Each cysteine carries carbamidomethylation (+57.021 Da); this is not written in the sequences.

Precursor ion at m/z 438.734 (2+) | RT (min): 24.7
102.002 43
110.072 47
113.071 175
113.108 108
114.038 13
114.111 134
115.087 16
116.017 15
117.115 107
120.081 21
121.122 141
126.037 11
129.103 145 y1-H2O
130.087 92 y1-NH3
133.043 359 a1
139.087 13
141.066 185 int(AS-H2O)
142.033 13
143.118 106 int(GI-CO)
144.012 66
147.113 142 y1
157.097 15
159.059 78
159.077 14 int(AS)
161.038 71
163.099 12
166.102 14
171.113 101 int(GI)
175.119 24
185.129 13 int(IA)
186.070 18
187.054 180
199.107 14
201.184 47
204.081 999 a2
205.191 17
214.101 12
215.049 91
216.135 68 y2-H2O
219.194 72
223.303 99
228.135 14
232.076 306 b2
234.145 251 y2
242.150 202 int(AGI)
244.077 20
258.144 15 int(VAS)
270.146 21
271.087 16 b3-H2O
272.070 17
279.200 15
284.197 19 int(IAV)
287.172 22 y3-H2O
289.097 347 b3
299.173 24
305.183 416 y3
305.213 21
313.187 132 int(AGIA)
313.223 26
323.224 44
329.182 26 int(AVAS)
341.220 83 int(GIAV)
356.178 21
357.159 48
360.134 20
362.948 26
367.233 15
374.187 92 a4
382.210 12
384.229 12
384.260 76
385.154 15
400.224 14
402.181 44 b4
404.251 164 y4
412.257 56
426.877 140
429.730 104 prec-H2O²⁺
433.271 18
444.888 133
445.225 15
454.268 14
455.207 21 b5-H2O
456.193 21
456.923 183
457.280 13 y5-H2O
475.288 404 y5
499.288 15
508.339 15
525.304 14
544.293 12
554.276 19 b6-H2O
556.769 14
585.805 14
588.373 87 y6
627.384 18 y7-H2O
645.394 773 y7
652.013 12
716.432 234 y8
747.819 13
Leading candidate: CAGIAVASK
Conf.: very strong
Calculated mass: 875.4535 Da
Source protein: 3-hydroxyacyl-CoA dehydrogenase type-2 (HSD17B10, Q99714)
Location: 91-99
Measured neutral mass: 875.453 Da
Order not shown by the fragments: none

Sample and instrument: The sample was sourced from Homo sapiens. The sample: material: kidney tissue; method: LC-MS/MS, Q Exactive HF. Fragmentation | HCD.